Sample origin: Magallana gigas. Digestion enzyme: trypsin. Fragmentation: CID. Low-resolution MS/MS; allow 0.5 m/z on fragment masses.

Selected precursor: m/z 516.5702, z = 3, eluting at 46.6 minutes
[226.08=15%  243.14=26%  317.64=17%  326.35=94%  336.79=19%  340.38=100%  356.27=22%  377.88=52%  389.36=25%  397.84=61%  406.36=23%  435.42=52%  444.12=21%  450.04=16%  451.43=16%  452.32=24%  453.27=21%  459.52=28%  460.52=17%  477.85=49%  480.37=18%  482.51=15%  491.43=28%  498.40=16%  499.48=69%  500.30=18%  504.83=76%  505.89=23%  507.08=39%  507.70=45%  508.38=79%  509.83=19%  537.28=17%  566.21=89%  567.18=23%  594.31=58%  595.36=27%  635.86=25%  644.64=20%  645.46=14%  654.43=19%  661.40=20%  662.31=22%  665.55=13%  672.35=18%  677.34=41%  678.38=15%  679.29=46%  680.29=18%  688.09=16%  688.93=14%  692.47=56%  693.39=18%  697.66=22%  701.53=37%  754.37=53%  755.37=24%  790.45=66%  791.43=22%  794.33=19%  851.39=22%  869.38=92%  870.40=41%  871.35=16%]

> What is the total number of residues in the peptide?
The peptide is 13 residues long.

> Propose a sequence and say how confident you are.
[Carbamidomethyl]-HEQNIDC[Carbamidomethyl]GGGYIK [fairly confident]

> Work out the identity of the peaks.
480.37 [y4] | 537.28 [y5] | 594.31 [y6] | 754.37 [y7] | 377.88 [y7²⁺] | 869.38 [y8] | 435.42 [y8²⁺] | 677.34 [y12²⁺] | 566.21 [b4] | 679.29 [b5] | 340.38 [b5²⁺] | 794.33 [b6] | 397.84 [b6²⁺] | 477.85 [b7²⁺] | 701.53 [b12²⁺] | 243.14 [y2-NH3] | 662.31 [b5-NH3] | 635.86 [b11-H2O²⁺] | 567.18 [b4 isotope] | 595.36 [y6 isotope] | 680.29 [b5 isotope] | 755.37 [y7 isotope] | 870.40 [y8 isotope]

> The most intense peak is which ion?
m/z 340.38 = b5²⁺; the first 5 residues (HEQNI), charge 2+.